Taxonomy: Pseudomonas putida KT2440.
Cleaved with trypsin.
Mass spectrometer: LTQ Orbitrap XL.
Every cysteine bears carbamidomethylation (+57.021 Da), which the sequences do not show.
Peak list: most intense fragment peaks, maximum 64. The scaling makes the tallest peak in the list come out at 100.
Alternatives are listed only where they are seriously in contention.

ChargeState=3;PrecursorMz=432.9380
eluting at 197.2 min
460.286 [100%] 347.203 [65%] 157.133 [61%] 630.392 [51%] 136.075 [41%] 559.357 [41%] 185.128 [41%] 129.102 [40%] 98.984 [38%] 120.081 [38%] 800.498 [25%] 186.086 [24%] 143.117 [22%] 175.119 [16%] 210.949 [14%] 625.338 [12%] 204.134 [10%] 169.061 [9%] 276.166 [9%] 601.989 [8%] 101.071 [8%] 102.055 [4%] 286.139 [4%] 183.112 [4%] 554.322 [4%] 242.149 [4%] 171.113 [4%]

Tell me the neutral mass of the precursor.
1295.792 Da [(m/z − 1.00728) × 3].

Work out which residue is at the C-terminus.
The residue is arginine (R).

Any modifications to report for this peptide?
No, none.

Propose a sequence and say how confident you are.
ALLAQGLAVLATR
Estimated probability: 99%

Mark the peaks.
y1 +R at 175.119, y2 +T at 276.166, y3 +A at 347.203, y4 +L at 460.286, y5 +V at 559.357, y6 +A at 630.392, y8 +GL at 800.498, b2 +AL at 185.128, a2 at 157.133, internal-GL-CO at 143.117, internal-GL at 171.113, internal-QG at 186.086, internal-GLA at 242.149, Q immonium at 101.071

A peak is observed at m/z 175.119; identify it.
For m/z 175.119, the assignment is y1: the last residue (R), charge 1+.

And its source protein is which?
Glycosyl transferase, group 2 family protein (PP_1793, Q88LY3), residues 112 to 124.

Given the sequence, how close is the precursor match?
Theoretical m/z = 432.9381, thus error = -0.3 ppm.

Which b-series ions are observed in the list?
b2.